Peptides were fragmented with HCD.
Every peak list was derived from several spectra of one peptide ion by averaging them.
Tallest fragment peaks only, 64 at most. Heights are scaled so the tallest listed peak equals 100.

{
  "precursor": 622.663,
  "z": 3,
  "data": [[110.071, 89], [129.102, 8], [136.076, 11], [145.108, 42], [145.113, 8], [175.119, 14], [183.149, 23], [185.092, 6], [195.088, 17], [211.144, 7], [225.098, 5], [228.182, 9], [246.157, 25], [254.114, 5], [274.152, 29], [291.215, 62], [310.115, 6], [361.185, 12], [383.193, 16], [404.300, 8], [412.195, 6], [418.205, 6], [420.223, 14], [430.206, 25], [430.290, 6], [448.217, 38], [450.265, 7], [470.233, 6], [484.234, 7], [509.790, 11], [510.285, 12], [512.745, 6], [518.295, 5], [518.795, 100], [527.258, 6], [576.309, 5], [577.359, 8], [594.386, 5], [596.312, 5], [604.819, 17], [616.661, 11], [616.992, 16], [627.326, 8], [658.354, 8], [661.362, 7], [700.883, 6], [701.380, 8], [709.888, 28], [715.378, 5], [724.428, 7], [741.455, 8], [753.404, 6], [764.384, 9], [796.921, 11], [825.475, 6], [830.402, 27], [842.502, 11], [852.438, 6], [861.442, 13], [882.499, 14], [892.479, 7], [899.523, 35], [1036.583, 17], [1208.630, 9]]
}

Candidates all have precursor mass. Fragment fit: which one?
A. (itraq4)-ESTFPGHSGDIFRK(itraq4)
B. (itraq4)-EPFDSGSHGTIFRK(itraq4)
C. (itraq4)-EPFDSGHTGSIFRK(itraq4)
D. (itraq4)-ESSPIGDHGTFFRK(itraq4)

Answer: D

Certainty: 0.99
Fragment matches: imm H 110.071, cleaved tag 145.108, internal PI-CO 183.149, internal SP 185.092, internal HG 195.088, internal PI 211.144, a1 246.157, b1 274.152, y1 291.215, internal GDH 310.115, b2 361.185, internal PIGD 383.193, a3 420.223, b3-H2O 430.206, y2-NH3 430.290, b3 448.217, y6(2+) 450.265, b8(2+) 484.234, y7-H2O(2+) 509.790, y7-NH3(2+) 510.285, b9(2+) 512.745, y7(2+) 518.795, b4-H2O 527.258, y8(2+) 576.309, y3-NH3 577.359, y3 594.386, y9-NH3(2+) 596.312, y9(2+) 604.819, p-H2O(3+) 616.661, p-NH3(3+) 616.992, b5 658.354, y10(2+) 661.362, y11-H2O(2+) 700.883, y11-NH3(2+) 701.380, y11(2+) 709.888, b6 715.378, y4-NH3 724.428, y4 741.455, y12(2+) 753.404, y13(2+) 796.921, y5-NH3 825.475, b7 830.402, y5 842.502, y6-NH3 882.499, y6 899.523, y7 1036.583, y9 1208.630